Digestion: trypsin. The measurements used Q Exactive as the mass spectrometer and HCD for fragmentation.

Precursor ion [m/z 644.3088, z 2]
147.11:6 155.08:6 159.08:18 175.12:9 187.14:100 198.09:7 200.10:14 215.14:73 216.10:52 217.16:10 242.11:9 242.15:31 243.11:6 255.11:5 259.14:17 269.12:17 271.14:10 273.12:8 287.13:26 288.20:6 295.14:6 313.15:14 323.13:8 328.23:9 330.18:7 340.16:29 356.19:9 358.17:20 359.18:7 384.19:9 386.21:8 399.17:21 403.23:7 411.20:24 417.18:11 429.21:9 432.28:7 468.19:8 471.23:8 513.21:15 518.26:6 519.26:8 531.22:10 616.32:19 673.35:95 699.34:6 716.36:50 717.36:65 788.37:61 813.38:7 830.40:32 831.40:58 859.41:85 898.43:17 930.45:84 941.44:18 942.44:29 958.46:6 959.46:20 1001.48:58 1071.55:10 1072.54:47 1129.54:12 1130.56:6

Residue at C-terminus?
Arginine, written R.

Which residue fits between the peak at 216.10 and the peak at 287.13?
That is a gap of 71.03, so it matches alanine (A) (residue mass 71.04).

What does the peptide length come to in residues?
Residue count: 14.

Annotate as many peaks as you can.
155.08: GP internal
159.08: b2
175.12: y1
198.09: b3-H2O
200.10: AGA internal
216.10: b3
259.14: a4
269.12: b4-H2O
271.14: AGAA internal
287.13: b4
288.20: y2
330.18: a5
340.16: b5-H2O
358.17: b5
411.20: b6-H2O
429.21: b6
616.32: y5
673.35: y6
788.37: y7
859.41: y8
930.45: y9
1001.48: y10
1129.54: y12

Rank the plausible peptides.
SAGAAAADGPC(+57.02)ALR (firm)
Probable co-eluting peptide: TIIQNPTDQQK [z=2] - y1 147.11, b2 215.14, b3 328.23, y3 403.23, y4 518.26, y6 716.36, y7 830.40, y8 958.46, y9 1071.55